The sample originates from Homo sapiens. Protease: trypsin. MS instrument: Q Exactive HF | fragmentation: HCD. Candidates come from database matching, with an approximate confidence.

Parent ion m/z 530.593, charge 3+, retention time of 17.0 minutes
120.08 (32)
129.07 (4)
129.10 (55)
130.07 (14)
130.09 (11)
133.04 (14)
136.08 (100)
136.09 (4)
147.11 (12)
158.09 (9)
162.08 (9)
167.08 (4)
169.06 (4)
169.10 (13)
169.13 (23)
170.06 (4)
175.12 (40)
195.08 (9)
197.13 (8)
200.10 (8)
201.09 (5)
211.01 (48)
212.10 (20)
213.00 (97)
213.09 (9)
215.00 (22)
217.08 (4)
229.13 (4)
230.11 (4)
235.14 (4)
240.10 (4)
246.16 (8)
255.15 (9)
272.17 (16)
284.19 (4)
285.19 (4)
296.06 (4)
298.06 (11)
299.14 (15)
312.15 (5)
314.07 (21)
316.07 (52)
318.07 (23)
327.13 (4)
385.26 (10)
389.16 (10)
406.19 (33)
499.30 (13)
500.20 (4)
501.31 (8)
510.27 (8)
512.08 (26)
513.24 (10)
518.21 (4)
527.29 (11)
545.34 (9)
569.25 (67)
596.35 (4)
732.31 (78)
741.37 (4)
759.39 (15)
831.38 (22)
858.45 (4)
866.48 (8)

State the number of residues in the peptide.
Length: 13 residues.

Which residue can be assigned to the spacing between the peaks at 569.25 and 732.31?
Peak-to-peak difference 163.06; matches tyrosine (Y), residue mass 163.06.

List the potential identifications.
LKTEDTAVYYC[+57.0215]AR (prob. 0.98)

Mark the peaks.
immonium Y (136.08), y5 (732.31), y4 (569.25), y1 (175.12), y3 (406.19), y6 (831.38), b7 (759.39), immonium C(cam) (133.04), y3-NH3 (389.16), y1-NH3 (158.09), y2 (246.16), b7-H2O (741.37), y2-NH3 (229.13), b8 (858.45)

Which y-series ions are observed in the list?
y1, y2, y3, y4, y5 and y6.

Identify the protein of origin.
Immunoglobulin heavy variable 3-72 (IGHV3-72, A0A0B4J1Y9), residues 107 to 119.

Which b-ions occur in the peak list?
b7 and b8.

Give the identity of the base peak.
The m/z 136.08 peak is immonium Y, meaning the immonium ion of tyrosine.